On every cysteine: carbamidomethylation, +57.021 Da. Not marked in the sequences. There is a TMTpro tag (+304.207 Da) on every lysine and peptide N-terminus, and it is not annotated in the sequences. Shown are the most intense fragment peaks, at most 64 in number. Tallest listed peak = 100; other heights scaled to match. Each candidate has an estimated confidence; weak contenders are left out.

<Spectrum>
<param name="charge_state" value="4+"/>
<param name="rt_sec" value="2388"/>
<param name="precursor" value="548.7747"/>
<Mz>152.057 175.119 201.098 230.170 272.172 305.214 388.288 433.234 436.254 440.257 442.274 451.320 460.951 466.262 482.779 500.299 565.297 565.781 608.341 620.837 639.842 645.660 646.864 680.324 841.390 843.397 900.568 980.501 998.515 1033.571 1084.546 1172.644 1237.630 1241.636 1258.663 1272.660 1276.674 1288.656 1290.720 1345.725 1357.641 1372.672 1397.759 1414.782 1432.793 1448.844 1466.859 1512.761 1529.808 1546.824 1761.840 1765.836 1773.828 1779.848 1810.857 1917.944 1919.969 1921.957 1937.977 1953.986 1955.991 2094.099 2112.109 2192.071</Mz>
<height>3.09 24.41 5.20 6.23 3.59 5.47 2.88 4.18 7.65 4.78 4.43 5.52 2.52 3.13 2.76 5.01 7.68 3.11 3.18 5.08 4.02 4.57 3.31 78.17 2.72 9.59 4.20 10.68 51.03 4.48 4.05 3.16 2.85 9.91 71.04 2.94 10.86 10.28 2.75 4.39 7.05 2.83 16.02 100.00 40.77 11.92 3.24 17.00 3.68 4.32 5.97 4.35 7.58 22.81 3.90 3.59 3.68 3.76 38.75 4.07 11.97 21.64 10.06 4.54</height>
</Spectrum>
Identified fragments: y1 175.119, y5(2+) 482.779, y9 1512.761, b1 436.254, b2 565.297, b3 680.324, y6-H3PO4 1033.571, y9-H3PO4 1414.782, y10-H3PO4 1529.808, b7-H3PO4(2+) 565.781, p 2192.071, cleaved tag 305.214
Proposed peptide: MEDPQRS[Phospho]QNKDR
Est. probability: 0.99
Formula: C74[13C]14H149N24[15N]4O32PS; Calculated monoisotopic mass: 2191.0702 Da; Precursor mass error: -0.2 ppm; Bond coverage: 5 of 11; From protein: Ephexin-1 (Ngef, Q8CHT1); Position in protein: 690-701

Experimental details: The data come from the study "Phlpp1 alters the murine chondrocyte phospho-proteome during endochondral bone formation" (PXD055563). The sample derives from Mus musculus. Experimental condition: material: chondrocytes; extract: phosphopeptide enriched (Fe-NTA); fraction: 05. For digestion, trypsin was used. Acquired on Orbitrap Fusion Lumos.